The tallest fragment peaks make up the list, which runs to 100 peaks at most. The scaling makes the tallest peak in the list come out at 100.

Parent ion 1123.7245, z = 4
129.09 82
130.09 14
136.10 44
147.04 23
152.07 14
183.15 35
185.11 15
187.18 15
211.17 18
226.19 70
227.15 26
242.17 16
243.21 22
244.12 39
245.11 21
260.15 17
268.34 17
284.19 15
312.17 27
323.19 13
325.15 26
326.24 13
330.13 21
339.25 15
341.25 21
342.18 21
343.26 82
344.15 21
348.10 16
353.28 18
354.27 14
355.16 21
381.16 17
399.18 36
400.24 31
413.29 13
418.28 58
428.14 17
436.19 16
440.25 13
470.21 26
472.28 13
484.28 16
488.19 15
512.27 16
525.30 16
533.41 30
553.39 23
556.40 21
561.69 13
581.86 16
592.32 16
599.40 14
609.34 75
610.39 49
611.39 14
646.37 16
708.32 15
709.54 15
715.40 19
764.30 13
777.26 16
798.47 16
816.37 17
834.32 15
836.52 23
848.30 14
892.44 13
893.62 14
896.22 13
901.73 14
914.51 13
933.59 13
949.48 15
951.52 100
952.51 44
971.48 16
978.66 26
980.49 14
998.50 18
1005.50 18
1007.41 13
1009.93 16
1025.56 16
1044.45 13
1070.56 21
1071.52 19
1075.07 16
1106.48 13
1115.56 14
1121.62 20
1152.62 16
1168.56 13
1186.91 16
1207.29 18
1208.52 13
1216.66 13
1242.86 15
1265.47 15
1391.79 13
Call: no peptide assigned
Neutral mass: 4490.869 Da

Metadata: The sample originates from Mus musculus. Tandem mass spectra were obtained on Orbitrap Fusion Lumos. Fragment tolerance: 0.5 m/z.